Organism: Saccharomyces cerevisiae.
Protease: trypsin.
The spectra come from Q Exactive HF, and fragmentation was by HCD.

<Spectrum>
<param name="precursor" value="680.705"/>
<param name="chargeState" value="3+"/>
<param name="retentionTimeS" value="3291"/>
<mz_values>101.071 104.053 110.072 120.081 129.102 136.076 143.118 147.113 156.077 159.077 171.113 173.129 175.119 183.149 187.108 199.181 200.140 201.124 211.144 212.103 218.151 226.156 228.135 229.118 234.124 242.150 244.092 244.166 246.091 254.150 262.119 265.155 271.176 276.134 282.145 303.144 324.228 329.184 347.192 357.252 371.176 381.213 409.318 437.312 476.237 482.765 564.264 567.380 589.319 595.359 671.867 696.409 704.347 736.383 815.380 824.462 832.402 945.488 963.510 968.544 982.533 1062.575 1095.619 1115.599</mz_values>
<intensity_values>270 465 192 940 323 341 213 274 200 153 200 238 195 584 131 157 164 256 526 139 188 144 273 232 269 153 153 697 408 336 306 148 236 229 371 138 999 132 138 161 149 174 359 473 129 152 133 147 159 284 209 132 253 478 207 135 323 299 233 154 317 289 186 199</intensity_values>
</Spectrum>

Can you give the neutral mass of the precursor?
Using (m/z − 1.00728) × 3, the mass is 2039.093 Da.

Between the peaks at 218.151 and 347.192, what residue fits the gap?
Gap: 129.041 | Match: glutamate (E) | Residue mass: 129.043

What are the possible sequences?
IRDPLTQTGLLQDLEEAK
ID confidence: 99%

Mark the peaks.
ion	m/z
y1	147.113
y2	218.151
y3	347.192
y4	476.237
y5	589.319
y6	704.347
y7	832.402
y8	945.488
y10	1115.599
b5	595.359
b6	696.409
b7	824.462
b9	982.533
b10	1095.619
y1-H2O	129.102
y2-H2O	200.140
y2-NH3	201.124
y3-H2O	329.184
y7-NH3	815.380
b9-H2O²⁺	482.765
imm. Q	101.071

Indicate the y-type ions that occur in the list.
y1, y2, y3, y4, y5, y6, y7, y8 and y10.

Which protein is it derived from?
DNA-directed RNA polymerase III subunit RPC3 (RPC82, P32349), residues 326 to 343.

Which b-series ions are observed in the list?
b5, b6, b7, b9 and b10.